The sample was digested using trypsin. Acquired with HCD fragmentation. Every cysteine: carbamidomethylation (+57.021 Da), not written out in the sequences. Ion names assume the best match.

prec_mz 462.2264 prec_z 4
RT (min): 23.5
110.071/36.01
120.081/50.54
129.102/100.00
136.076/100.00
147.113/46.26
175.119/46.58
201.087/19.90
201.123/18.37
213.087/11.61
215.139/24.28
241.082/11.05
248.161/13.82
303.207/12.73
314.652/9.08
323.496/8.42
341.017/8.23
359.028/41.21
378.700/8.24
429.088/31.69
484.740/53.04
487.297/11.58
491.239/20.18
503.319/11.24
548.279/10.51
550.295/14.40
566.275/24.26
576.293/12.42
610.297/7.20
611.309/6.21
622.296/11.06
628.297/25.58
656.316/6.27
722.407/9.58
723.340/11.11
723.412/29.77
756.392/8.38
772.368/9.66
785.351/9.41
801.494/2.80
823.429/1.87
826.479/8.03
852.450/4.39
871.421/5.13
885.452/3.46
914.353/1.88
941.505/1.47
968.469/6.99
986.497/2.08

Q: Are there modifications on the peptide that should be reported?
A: No, none.

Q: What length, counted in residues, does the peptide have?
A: 15 residues in total.

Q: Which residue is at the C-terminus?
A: Arginine, symbol R.

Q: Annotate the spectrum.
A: y1+ 175.12, y4+ 491.24, y5+ 628.30, y5++ 314.65, y6+ 756.39, y6++ 378.70, y7+ 871.42, y8+ 968.47, y8++ 484.74, y8+++ 323.50, y9++ 566.28, b2-H2O+ 241.08, immonium H 110.07, immonium Y 136.08

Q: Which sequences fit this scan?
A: EEEITLYPDKHGCVR, probability 99%